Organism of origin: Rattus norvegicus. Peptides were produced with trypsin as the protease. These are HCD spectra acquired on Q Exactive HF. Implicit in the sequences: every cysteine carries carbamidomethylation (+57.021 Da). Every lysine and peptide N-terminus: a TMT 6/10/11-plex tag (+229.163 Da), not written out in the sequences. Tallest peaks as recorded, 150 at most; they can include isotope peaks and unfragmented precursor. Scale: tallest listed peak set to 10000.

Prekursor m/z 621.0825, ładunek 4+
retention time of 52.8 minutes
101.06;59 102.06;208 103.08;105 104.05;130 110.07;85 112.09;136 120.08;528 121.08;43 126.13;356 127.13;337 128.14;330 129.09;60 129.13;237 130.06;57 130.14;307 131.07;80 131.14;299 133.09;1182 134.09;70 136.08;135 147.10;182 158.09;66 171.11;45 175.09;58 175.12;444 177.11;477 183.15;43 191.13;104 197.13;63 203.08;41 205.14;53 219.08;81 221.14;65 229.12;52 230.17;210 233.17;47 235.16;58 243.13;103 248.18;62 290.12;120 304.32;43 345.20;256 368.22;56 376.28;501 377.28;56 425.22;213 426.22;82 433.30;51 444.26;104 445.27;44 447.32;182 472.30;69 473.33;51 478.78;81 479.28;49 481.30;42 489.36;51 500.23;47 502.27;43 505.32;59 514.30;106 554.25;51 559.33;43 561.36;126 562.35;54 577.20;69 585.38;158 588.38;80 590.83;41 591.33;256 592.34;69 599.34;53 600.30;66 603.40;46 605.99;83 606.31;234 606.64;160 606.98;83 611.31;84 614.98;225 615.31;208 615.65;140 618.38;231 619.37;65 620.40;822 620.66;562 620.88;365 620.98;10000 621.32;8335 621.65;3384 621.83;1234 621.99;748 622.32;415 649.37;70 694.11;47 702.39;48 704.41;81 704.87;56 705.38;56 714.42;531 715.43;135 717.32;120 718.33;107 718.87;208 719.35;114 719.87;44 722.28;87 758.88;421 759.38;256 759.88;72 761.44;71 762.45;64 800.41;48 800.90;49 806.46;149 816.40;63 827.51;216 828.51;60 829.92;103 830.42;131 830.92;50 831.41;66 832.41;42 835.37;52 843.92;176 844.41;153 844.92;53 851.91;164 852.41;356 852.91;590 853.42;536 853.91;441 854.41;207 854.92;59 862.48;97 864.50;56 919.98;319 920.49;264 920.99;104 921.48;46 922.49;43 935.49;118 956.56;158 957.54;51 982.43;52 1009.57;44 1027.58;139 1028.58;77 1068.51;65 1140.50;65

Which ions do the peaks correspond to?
{"376.28": "y1", "447.32": "y2", "561.36": "y3", "618.38": "y4", "806.46": "y6", "935.49": "y7", "472.30": "b2", "585.38": "b3", "714.42": "b4", "827.51": "b5", "956.56": "b6", "1027.58": "b7", "702.39": "y5-NH3", "719.35": "y12-NH3^2", "1009.57": "b7-H2O", "290.12": "internal AMS", "102.06": "immonium E", "104.05": "immonium M", "230.17": "intact tag", "126.13": "reporter ion", "127.13": "reporter ion", "128.14": "reporter ion", "129.13": "reporter ion", "130.14": "reporter ion", "131.14": "reporter ion", "377.28": "y1 13C", "562.35": "y3 13C", "715.43": "b4 13C", "828.51": "b5 13C", "1028.58": "b7 13C"}

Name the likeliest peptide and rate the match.
ELLELEAMSMAVESTGNAK - secure, 99%